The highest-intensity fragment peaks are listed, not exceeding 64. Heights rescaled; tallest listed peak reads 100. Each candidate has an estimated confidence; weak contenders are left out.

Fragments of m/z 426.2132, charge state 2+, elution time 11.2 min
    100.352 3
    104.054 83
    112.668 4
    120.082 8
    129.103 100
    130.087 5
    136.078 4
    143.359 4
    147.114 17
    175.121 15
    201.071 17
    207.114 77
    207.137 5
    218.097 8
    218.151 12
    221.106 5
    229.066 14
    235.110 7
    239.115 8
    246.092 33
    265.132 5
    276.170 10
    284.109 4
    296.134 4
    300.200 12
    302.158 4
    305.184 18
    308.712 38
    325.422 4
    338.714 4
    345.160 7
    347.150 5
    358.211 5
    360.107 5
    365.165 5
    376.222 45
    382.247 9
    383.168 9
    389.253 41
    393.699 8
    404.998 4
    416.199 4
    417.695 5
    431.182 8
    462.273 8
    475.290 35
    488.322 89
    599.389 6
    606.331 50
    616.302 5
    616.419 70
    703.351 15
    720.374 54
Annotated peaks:
- 104.054: imm(M)
- 129.103: y1-H2O
- 130.087: y1-NH3
- 147.114: y1
- 218.097: a2
- 218.151: y2
- 229.066: b2-NH3
- 246.092: b2
- 302.158: MVA internal
- 305.184: y3
- 345.160: NMV internal
- 358.211: y4-H2O
- 360.107: b3-NH3
- 376.222: y4
- 416.199: NMVA internal
- 417.695: prec-NH3^2+
- 475.290: y5
- 606.331: y6
- 703.351: y7-NH3
- 720.374: y7
Peptide: MNMVASAK [0.99]
Molecular formula: C34H62N10O11S2
Error: +9.1 ppm
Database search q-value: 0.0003
Source protein: ATP synthase gamma chain (atpG, A0A4P6HS73)
Observed mass: 850.412 Da
Order not shown by the fragments: none

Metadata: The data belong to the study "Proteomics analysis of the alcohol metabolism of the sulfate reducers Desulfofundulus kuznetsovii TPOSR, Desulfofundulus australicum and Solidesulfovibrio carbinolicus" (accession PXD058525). Protein digestion was performed with trypsin. Recorded with HCD fragmentation (instrument: Orbitrap Exploris 480).